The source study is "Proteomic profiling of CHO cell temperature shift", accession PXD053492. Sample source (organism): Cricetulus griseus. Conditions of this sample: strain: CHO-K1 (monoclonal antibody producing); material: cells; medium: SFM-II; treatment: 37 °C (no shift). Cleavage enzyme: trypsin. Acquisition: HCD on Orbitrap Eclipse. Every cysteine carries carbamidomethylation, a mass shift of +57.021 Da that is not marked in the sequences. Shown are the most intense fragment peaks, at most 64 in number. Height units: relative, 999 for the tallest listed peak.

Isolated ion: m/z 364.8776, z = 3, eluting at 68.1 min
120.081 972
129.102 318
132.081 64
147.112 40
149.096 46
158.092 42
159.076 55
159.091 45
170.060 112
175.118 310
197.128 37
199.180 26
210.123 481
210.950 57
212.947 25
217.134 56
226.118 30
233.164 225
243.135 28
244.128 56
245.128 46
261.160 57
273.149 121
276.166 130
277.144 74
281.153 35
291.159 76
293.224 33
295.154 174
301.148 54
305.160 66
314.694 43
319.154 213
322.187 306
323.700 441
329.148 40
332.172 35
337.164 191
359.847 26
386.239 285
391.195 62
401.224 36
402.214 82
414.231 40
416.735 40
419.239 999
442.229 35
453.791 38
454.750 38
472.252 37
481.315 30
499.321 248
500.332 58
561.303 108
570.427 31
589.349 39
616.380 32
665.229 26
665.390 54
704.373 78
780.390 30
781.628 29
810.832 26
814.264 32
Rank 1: FLKDGLPFR
ID confidence: 0.99
Formula: C53H81N13O12; Monoisotopic mass: 1091.6128 Da; Precursor mass error: -1.6 ppm; Backbone bonds with an ion: 7 of 8; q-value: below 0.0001; Stretches of unproven order: F1-L2
Peak labels:
* 419.24 = y3
* 120.08 = immonium F
* 210.12 = y3 2+
* 175.12 = y1
* 322.19 = y2
* 233.16 = a2
* 561.30 = b5
* 402.21 = y3-NH3
* 704.37 = y6
* 305.16 = y2-NH3
* 261.16 = b2
* 217.13 = int. PF-CO
* 244.13 = b4-NH3 2+
* 301.15 = int. KDG
* 245.13 = int. PF
* 158.09 = y1-NH3
* 416.74 = y7 2+
* 414.23 = int. LKDG
* 589.35 = y5
* 281.15 = b5 2+